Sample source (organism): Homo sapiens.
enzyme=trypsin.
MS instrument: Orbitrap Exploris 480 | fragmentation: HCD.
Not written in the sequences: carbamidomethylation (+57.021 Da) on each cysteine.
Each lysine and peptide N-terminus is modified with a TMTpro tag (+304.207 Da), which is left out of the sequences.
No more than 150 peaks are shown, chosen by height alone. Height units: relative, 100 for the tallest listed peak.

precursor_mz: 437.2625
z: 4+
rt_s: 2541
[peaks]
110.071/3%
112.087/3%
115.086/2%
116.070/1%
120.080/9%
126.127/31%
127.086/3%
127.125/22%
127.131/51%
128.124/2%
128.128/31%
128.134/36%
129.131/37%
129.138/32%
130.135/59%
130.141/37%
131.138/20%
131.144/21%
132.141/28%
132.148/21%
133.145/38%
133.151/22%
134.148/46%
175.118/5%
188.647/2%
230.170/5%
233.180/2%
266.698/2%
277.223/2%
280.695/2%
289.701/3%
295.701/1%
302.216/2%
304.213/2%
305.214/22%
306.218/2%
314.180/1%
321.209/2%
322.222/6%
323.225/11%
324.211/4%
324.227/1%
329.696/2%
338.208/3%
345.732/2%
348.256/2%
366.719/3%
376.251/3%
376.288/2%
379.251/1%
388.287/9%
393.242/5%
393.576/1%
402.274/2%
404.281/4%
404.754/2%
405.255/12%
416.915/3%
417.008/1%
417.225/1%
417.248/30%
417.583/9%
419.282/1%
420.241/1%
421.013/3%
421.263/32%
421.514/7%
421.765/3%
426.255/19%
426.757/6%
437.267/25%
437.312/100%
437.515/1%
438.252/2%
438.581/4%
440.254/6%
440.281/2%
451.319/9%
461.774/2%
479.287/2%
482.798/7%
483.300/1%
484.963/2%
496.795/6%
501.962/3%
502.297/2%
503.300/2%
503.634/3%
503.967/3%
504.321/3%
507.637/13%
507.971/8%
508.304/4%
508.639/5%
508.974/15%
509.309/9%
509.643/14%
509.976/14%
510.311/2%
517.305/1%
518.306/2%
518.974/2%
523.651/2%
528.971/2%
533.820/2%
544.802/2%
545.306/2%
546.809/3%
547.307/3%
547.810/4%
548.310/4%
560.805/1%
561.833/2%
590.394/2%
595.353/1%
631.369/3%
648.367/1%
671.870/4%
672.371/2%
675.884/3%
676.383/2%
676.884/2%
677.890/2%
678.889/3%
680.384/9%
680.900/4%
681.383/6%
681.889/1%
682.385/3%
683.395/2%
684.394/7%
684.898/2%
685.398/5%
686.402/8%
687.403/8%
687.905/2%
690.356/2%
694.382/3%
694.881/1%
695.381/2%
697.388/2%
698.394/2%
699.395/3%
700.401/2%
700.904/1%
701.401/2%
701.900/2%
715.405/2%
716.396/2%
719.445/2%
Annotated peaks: 451.319 y1, 304.213 y2++, 404.281 b1, 280.695 b2++, 338.208 b3++, 366.719 b4++, 440.254 b5++, 496.795 b6++, 648.367 b8++, 590.394 y2-NH3, 295.701 y2-NH3++, 329.696 b3-NH3++, 715.405 b4-NH3, 376.288 a1, 421.263 precursor-CH4SO++++, 112.087 imm(R-NH3), 120.080 imm(F), 305.214 tag ion, 126.127 reporter ion, 127.125 reporter ion, 127.131 reporter ion, 128.124 reporter ion, 128.128 reporter ion, 128.134 reporter ion, 129.131 reporter ion, 129.138 reporter ion, 130.135 reporter ion, 130.141 reporter ion, 131.138 reporter ion, 131.144 reporter ion, 132.141 reporter ion, 132.148 reporter ion, 133.145 reporter ion, 133.151 reporter ion, 134.148 reporter ion, 306.218 tag ion isotope, 421.514 precursor-CH4SO++++ isotope, 421.765 precursor-CH4SO++++ 2nd isotope
Leading candidate: VRN(deam)GFLM(ox)RK
Assignment confidence: good, 85%
Other contenders: something else [speculative, 15%]
Mods: deamidation on N3 and oxidation on M7
Formula: C65[13C]14H134N18[15N]4O19S
Theoretical neutral mass: 1745.0267 Da
Precursor error: -3.3 ppm
Intensity explained: 54%
Backbone bonds with an ion: 8 of 8
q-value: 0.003
Organism: Homo sapiens
Neutral mass: 1745.021 Da
Residues whose order the peaks leave open: none